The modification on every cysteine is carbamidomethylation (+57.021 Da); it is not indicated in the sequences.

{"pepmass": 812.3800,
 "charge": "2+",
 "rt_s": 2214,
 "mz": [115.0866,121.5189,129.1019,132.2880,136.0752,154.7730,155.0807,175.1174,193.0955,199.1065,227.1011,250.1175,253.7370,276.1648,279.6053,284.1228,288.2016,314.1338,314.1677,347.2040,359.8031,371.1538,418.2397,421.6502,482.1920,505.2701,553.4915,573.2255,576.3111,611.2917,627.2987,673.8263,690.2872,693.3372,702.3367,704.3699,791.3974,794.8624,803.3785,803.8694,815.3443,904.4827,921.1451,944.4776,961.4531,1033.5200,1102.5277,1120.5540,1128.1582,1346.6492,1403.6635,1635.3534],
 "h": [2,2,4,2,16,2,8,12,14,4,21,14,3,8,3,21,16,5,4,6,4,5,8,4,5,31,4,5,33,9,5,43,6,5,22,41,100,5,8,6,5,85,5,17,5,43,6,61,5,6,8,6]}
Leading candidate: GYGPESELSQASAATR (prob. 99%)
Calculated monoisotopic mass: 1622.7536 Da
Precursor mass error: -5.0 ppm
Intensity explained: 85%
Protein match: RNA-binding protein 4B (RBM4B, Q9BQ04)
Taxon: Homo sapiens
Precursor neutral mass: 1622.745 Da
Stretches of unproven order: G1-Y2, P4-E5
Assigned peaks:
- imm. Y, 136.08
- internal-GP, 155.08
- y1, 175.12
- a2, 193.10
- internal-PE-CO, 199.11
- internal-PE, 227.10
- a3, 250.12
- y2, 276.16
- internal-GPE, 284.12
- internal-PES, 314.13
- y3, 347.20
- internal-GPES, 371.15
- y4, 418.24
- y5, 505.27
- b6-H2O, 573.23
- y6, 576.31
- y13++, 673.83
- y14-H2O++, 693.34
- y14++, 702.34
- y7, 704.37
- y8, 791.40
- p-H2O++, 803.38
- p-NH3++, 803.87
- b8-H2O, 815.34
- y9, 904.48
- y10, 1033.52
- y11-H2O, 1102.53
- y11, 1120.55
- y13, 1346.65
- y14, 1403.66

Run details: This one is from Homo sapiens. Tandem mass spectra were obtained by HCD.